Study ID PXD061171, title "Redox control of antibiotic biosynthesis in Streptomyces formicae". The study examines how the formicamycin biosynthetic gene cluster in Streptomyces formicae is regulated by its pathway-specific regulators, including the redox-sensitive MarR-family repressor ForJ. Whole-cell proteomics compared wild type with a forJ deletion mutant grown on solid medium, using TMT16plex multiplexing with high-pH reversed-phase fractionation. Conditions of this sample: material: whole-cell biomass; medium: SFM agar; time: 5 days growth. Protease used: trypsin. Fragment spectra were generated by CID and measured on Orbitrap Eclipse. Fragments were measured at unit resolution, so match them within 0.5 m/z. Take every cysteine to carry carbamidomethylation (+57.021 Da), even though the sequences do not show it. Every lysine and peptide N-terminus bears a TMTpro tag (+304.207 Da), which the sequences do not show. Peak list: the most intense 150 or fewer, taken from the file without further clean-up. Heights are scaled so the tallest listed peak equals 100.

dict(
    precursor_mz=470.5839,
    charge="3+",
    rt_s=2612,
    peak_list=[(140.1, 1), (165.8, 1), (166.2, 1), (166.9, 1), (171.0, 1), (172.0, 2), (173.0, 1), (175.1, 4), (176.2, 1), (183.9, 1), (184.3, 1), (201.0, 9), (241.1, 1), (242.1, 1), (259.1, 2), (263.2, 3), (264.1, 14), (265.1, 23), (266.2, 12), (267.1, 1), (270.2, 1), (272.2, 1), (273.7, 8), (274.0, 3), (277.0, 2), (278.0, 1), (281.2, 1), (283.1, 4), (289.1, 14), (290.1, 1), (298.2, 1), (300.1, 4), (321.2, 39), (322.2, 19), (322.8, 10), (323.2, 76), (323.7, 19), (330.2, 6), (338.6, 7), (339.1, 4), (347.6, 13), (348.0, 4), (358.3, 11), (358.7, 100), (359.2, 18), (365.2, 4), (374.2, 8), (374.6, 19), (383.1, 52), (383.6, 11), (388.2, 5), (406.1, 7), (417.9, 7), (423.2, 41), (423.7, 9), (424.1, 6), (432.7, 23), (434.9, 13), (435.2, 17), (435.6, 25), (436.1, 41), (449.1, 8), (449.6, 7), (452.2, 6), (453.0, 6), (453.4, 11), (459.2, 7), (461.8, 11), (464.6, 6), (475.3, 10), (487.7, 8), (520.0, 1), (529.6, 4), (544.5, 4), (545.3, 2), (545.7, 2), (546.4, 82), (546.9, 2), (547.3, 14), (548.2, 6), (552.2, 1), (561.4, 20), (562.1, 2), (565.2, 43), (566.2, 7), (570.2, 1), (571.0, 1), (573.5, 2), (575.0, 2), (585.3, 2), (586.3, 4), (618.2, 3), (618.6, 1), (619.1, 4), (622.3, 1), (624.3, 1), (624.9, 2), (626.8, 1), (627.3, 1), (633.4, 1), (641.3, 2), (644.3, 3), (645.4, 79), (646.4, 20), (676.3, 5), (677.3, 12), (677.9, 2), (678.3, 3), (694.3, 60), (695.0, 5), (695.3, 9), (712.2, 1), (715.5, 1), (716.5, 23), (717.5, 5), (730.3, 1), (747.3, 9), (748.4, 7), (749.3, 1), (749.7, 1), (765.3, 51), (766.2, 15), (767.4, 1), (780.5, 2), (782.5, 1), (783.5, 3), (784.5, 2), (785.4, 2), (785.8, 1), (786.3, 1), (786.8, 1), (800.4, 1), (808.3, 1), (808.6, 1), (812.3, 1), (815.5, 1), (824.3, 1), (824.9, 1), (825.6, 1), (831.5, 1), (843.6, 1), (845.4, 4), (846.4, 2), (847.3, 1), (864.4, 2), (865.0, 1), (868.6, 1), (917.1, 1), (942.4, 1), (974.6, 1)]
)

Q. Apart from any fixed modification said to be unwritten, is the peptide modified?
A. Yes, this peptide has oxidation on M8.

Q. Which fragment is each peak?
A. 175.1 [y1], 283.1 [y4²⁺], 289.1 [y2], 323.2 [b4²⁺], 347.6 [y5²⁺], 358.7 [b5²⁺], 374.2 [y6-H2O²⁺], 383.1 [y6²⁺], 423.2 [b6²⁺], 432.7 [y7²⁺], 436.1 [y3], 475.3 [b2], 487.7 [b7²⁺], 546.4 [b3], 561.4 [b8²⁺], 565.2 [y4], 566.2 [y4 iso1], 645.4 [b4], 646.4 [b4 iso1], 676.3 [y5-H2O], 694.3 [y5], 716.5 [b5], 717.5 [b5 iso1], 747.3 [y6-H2O], 765.3 [y6], 766.2 [y6 iso1], 845.4 [b6]

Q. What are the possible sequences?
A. {"AVAVAEEM(ox)NR": "very strong, 99%"}

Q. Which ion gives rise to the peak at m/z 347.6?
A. The m/z 347.6 peak is y5²⁺, meaning the last 5 residues (EEMNR), charge 2+.

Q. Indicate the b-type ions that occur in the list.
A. b2, b3, b4, b5, b6, b7 and b8.